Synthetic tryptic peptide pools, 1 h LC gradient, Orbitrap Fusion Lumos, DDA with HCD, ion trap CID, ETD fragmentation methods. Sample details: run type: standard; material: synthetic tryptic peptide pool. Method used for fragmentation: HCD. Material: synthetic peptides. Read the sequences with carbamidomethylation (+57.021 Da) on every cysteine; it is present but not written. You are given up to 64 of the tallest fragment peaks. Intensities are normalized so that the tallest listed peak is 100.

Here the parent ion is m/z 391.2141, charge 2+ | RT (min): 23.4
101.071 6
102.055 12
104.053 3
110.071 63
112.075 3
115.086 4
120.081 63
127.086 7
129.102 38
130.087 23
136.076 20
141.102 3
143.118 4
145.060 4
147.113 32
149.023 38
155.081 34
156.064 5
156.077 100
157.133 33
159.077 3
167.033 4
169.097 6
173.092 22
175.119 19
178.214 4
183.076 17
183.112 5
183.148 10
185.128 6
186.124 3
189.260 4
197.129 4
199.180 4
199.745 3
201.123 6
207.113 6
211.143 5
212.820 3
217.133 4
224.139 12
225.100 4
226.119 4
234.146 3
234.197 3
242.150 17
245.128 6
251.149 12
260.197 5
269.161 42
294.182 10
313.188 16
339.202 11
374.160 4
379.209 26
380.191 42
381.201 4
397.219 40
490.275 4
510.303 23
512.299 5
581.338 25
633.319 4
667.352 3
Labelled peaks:
101.071: Q immonium
102.055: a(1)
110.071: H immonium
156.077: y(1)
157.133: AI-CO internal
173.092: a(2)
183.076: b(2)-H2O
185.128: AI internal
242.150: IQ internal
251.149: y(2)-H2O
269.161: y(2)
313.188: AIQ internal
379.209: y(3)-H2O
380.191: y(3)-NH3
381.201: y(3)-NH3 isotope
397.219: y(3)
510.303: y(4)
581.338: y(5)
Likeliest peptide: EAAIQLH
Confidence: high
Alternative assignments: n/a
Mods: none | Formula: C34H56N10O11 | Theoretical neutral mass: 780.4130 Da | Error: +0.8 ppm | Backbone bonds with an ion: 5 of 6 | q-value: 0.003 | Specificity: one end was not made by the enzyme | Stretches of unproven order: E1-A2